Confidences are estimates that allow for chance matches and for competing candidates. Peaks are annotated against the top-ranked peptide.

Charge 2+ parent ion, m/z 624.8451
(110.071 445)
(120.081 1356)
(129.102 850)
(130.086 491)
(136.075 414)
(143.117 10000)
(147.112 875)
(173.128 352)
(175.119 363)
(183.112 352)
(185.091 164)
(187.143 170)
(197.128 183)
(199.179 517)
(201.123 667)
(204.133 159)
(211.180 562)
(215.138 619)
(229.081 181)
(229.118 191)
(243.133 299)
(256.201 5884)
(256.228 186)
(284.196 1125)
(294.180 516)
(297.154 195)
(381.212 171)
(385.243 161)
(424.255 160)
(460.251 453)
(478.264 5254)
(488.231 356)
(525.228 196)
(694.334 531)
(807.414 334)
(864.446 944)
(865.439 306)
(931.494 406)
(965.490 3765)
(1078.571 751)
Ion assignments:
147.112 y1
294.180 y2
381.212 y3
478.264 y4
694.334 y6
807.414 y7
864.446 y8
965.490 y9
1078.571 y10
284.196 b2
385.243 b3
129.102 y1-H2O
130.086 y1-NH3
460.251 y4-H2O
424.255 b4-H2O
143.117 a1
256.201 a2
185.091 int(PS)
187.143 int(IT-CO)
197.128 int(IT-H2O)
215.138 int(IT)
120.081 imm F
Hits: {"(cam)-IITGLTDPSFK": "90%"}
Modifications: carbamidomethylation on the N-terminus; Elemental formula: C57H93N13O18; Calculated mass: 1247.6762 Da; Mass error: -0.4 ppm; Observed mass: 1247.676 Da

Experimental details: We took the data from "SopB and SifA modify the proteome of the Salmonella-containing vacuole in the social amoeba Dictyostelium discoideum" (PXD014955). Species listed for the study: Dictyostelium discoideum and Salmonella enterica subsp. enterica serovar Typhimurium str. 14028S. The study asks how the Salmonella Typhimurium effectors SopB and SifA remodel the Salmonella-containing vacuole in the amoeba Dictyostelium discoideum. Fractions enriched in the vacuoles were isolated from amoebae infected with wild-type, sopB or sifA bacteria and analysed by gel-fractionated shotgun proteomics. Sample details: fraction: gel slice 3. Enzyme used for proteolysis: trypsin. Mass spectrometer Q Exactive, fragmentation HCD.